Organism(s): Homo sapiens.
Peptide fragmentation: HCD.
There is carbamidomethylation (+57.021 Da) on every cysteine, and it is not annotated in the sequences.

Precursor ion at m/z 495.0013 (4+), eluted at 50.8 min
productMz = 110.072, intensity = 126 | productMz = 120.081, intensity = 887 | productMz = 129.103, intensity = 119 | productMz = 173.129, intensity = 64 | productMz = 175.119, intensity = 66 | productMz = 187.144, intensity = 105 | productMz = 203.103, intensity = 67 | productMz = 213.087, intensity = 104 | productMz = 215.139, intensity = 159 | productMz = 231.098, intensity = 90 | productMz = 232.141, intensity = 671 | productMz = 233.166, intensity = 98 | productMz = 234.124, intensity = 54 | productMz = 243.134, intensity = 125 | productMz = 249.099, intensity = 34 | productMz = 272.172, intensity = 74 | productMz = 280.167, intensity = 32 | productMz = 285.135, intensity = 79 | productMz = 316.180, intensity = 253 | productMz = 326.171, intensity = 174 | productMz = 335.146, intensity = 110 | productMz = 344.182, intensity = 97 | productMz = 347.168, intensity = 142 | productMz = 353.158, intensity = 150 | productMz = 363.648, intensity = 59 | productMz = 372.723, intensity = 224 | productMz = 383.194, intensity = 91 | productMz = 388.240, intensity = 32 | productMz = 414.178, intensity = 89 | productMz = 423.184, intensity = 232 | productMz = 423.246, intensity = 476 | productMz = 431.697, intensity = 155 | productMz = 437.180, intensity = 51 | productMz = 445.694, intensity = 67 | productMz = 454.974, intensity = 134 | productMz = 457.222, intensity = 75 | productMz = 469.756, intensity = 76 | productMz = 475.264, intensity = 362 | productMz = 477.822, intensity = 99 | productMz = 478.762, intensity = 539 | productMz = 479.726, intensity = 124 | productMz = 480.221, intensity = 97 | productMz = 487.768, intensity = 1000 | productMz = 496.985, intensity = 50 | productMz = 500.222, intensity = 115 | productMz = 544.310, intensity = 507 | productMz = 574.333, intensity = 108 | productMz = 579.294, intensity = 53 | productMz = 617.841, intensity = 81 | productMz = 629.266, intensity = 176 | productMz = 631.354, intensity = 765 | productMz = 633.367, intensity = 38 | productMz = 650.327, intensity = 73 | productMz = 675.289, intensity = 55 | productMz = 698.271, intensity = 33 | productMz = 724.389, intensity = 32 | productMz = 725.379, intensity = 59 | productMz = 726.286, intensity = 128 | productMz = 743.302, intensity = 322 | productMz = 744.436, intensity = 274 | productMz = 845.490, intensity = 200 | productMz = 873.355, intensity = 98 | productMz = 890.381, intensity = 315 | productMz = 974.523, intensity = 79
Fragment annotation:
175.119	y1 +R
232.141	y2 +G
347.168	y3 +D
475.264	y4 +K
574.333	y5 +V
631.354	y6 +G
316.180	y6^2
744.436	y7 +I
372.723	y7^2
845.490	y8 +T
423.246	y8^2
974.523	y9 +E
487.768	y9^2
544.310	y10^2 +L
617.841	y11^2 +F
353.158	b3 +SQH
500.222	b4 +F
629.266	b5 +E
890.381	b7 +NF
445.694	b7^2
478.762	y9-H2O^2
335.146	b3-H2O
726.286	b6-NH3
363.648	b6-NH3^2
873.355	b7-NH3
437.180	b7-NH3^2
187.144	TI-CO internal
203.103	ET-CO internal
213.087	ET-H2O internal
215.139	TI internal
231.098	ET internal
243.134	LE internal
285.135	HF internal
326.171	LET-H2O internal
344.182	LET internal
414.178	HFE internal
110.072	imm(H)
120.081	imm(F)
Proposed sequence: SQHFENFLETIGVKDGR
Posterior probability: 0.99
Also possible: nothing close
Modifications: none
Calculated monoisotopic mass: 1975.9752 Da
Precursor mass error: +0.5 ppm
Matched intensity: 80%
Taxon: Homo sapiens
Precursor neutral mass: 1975.976 Da
Stretches of unproven order: S1-H3